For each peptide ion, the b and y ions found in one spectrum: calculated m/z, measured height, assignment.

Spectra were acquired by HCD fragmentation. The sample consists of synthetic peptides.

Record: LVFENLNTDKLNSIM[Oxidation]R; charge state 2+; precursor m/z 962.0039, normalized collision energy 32
175.1190; 35 = y1
213.1598; 100 = b2
322.1544; 15 = y2
360.2282; 34 = b3
435.2384; 9 = y3
489.2708; 21 = b4
522.2704; 19 = y4
603.3137; 26 = b5
604.3086; 18 = y10++
636.3134; 41 = y5
660.8506; 8 = y11++
716.3978; 24 = b6
717.8721; 25 = y12++
749.3975; 32 = y6
782.3934; 20 = y13++
830.4407; 3 = b7
855.9276; 73 = y14++
877.4924; 28 = y7
905.4618; 9 = y15++
992.5193; 21 = y8
1046.5153; 7 = b9
1093.5670; 31 = y9
1174.6102; 5 = b10
1207.6100; 56 = y10
1287.6943; 11 = b11
1320.6940; 19 = y11
1401.7373; 4 = b12
1434.7369; 20 = y12
1710.8479; 9 = y14

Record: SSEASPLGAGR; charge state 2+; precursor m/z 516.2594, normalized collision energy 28
175.0713; 17 = b2
175.1190; 3 = y1
232.1404; 6 = y2
285.6715; 13 = y6++
303.1775; 3 = y3
304.1139; 18 = b3
329.1876; 6 = y7++
360.1990; 16 = y4
364.7061; 1 = y8++
375.1510; 16 = b4
429.2274; 4 = y9++
462.1831; 12 = b5
472.7434; 2 = y10++
473.2831; 4 = y5
570.3358; 100 = y6
657.3679; 55 = y7
672.3199; 1 = b7
728.4050; 39 = y8
857.4476; 14 = y9

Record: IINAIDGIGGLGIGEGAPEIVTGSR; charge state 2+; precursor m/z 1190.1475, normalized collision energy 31
175.1190; 9 = y1
227.1754; 14 = b2
262.1510; 6 = y2
319.1725; 22 = y3
341.2183; 48 = b3
412.2554; 100 = b4
420.2201; 52 = y4
519.2885; 40 = y5
525.3395; 16 = b5
632.3726; 18 = y6
640.3665; 13 = b6
697.3879; 44 = b7
761.4152; 3 = y7
810.4720; 16 = b8
858.4680; 89 = y8
867.4935; 7 = b9
924.5149; 14 = b10
929.5051; 12 = y9
986.5266; 46 = y10
1037.5990; 6 = b11
1094.6205; 7 = b12
1115.5691; 13 = y11
1172.5906; 92 = y12
1207.7045; 4 = b13
1285.6747; 16 = y13
1342.6962; 73 = y14
1455.7802; 13 = y15
1512.8016; 26 = y16
1521.8271; 2 = b17
1569.8231; 89 = y17
1682.9072; 5 = y18
1739.9286; 18 = y19
1854.9556; 17 = y20
1968.0397; 3 = y21

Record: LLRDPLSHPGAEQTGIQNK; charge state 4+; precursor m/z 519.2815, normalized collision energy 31
131.0815; 1 = y2++
147.1128; 18 = y1
227.1754; 4 = b2
249.6554; 5 = b4++
261.1557; 19 = y2
280.1635; 3 = y5++
330.6874; 6 = y6++
389.2143; 23 = y3
466.7693; 12 = b8++
498.3035; 24 = b4
502.2984; 16 = y4
523.2673; 3 = y10++
543.8063; 17 = b10++
559.3198; 58 = y5
579.3250; 41 = b11++
643.8462; 100 = b12++
660.3675; 31 = y6
707.8755; 45 = b13++
786.9101; 11 = b15++
795.4723; 15 = b7
932.5312; 30 = b8

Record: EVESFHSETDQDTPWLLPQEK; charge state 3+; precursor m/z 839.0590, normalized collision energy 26
147.1128; 12 = y1
229.1183; 8 = b2
276.1554; 5 = y2
501.2667; 100 = y4
505.7871; 76 = y8++
556.3110; 9 = y9++
614.3508; 34 = y5
702.7811; 7 = b12++
727.4349; 31 = y6
729.3203; 4 = b6
753.3050; 11 = b13++
801.8314; 6 = b14++
894.8710; 6 = b15++
913.5142; 17 = y7
945.3948; 5 = b8
1010.5670; 59 = y8
1161.4695; 7 = b10
1226.6416; 7 = y10
1289.5281; 4 = b11
1404.5551; 10 = b12
1505.6027; 13 = b13

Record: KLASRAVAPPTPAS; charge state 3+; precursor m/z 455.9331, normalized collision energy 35
106.0499; 29 = y1
177.0870; 6 = y2
242.1863; 4 = b2
274.1397; 68 = y3
313.2234; 1 = b3
363.7347; 2 = b7++
399.2532; 64 = b8++
400.2554; 4 = b4
447.7796; 100 = b9++
496.3060; 41 = b10++
527.2880; 1 = y11++
546.8298; 82 = b11++
595.3562; 3 = b12++
627.3937; 1 = b6
630.8748; 3 = b13++
726.4621; 8 = b7
797.4992; 45 = b8
894.5519; 3 = b9
1092.6523; 2 = b11

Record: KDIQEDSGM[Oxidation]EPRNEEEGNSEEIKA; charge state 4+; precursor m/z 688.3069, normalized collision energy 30
218.1499; 74 = y2
244.1292; 9 = b2
331.2340; 26 = y3
338.6792; 6 = y6++
357.2133; 17 = b3
460.2766; 30 = y4
485.2718; 13 = b4
510.7188; 5 = b9++
549.2422; 5 = b14+++
575.2401; 7 = b10++
589.3192; 33 = y5
614.3144; 10 = b5
676.3512; 44 = y6
721.3028; 10 = b19+++
729.3414; 31 = b6
758.8384; 14 = b13++
790.3941; 19 = y7
801.3737; 24 = y14++
816.3734; 9 = b7
823.3597; 62 = b14++
847.4156; 36 = y8
865.8950; 7 = y15++
873.3948; 34 = b8
887.8810; 100 = b15++
939.4127; 7 = y16++
952.4023; 31 = b16++
976.4582; 15 = y9
980.9131; 30 = b17++
1020.4302; 10 = b9
1037.9346; 16 = b18++
1145.9718; 5 = b20++
1149.4729; 11 = b10
1210.4932; 7 = b21++

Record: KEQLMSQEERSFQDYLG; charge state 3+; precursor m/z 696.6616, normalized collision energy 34
189.1234; 27 = y2
258.1448; 5 = b2
386.2034; 5 = b3
499.2875; 12 = b4
630.3279; 14 = b5
673.8221; 6 = b11++
717.3600; 3 = b6
747.3563; 10 = b12++
811.3856; 11 = b13++
845.4186; 2 = b7
868.8990; 100 = b14++
950.4307; 9 = b15++

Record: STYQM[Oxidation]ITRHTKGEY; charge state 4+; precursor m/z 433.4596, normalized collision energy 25
182.0812; 40 = y1
189.0870; 17 = b2
417.8765; 2 = y10+++
445.7276; 6 = y7++
460.5627; 8 = y11+++
496.2514; 12 = y8++
514.9172; 100 = y12+++
517.2524; 4 = b13+++
548.5997; 18 = y13+++
552.7935; 11 = y9++
626.3112; 15 = y10++
682.3430; 4 = b11++
690.3405; 10 = y11++

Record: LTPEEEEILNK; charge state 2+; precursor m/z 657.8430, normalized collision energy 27
147.1128; 1 = y1
215.1390; 7 = b2
261.1557; 3 = y2
374.2398; 2 = y3
441.2344; 1 = b4
487.3239; 1 = y4
502.2508; 1 = y8++
550.7772; 100 = y9++
570.2770; 1 = b5
601.3010; 4 = y10++
616.3665; 1 = y5
699.3196; 1 = b6
745.4091; 2 = y6
828.3622; 1 = b7
874.4517; 6 = y7
941.4462; 1 = b8
1003.4942; 4 = y8
1054.5303; 1 = b9
1100.5470; 15 = y9
1201.5947; 1 = y10

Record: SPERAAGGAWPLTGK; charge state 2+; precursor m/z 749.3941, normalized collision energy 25
147.1128; 19 = y1
204.1343; 31 = y2
305.1819; 57 = y3
418.2660; 4 = y4
470.2358; 5 = b4
492.2383; 6 = b10++
515.3188; 89 = y5
540.7647; 15 = b11++
541.2729; 18 = b5
592.8304; 8 = y12++
597.3067; 12 = b12++
612.3100; 4 = b6
647.8306; 8 = b13++
657.3517; 4 = y13++
669.3315; 4 = b7
676.3413; 8 = b14++
701.3981; 7 = y6
726.3529; 5 = b8
797.3900; 25 = b9
886.4781; 6 = y9
983.4694; 100 = b10
1193.6062; 29 = b12
1294.6538; 13 = b13
1351.6753; 7 = b14

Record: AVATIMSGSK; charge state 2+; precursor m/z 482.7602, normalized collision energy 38
147.1128; 51 = y1
171.1128; 100 = b2
234.1448; 21 = y2
242.1499; 12 = b3
291.1663; 44 = y3
378.1983; 98 = y4
509.2388; 95 = y5
622.3229; 40 = y6
723.3705; 41 = y7
794.4077; 79 = y8

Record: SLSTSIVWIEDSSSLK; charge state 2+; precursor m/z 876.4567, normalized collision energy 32
147.1128; 59 = y1
201.1234; 60 = b2
260.1969; 9 = y2
288.1554; 14 = b3
347.2289; 37 = y3
389.2031; 9 = b4
434.2609; 13 = y4
476.2351; 10 = b5
521.2930; 39 = y5
636.3199; 20 = y6
765.3625; 47 = y7
878.4465; 48 = y8
1064.5259; 84 = y9
1163.5942; 100 = y10
1276.6783; 22 = y11
1363.7103; 35 = y12
1551.7900; 10 = y14

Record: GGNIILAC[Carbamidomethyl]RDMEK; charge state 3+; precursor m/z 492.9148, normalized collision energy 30
115.0502; 10 = b2
147.1128; 18 = y1
229.0931; 26 = b3
276.1554; 4 = y2
342.1772; 8 = b4
407.1959; 8 = y3
419.6809; 4 = y6++
455.1995; 25 = y7++
455.2613; 2 = b5
511.7415; 98 = y8++
568.2836; 100 = y9++
624.8256; 22 = y10++
678.3239; 1 = y5
681.8470; 7 = y11++
838.3546; 7 = y6
909.3917; 19 = y7
1022.4758; 12 = y8
1135.5598; 3 = y9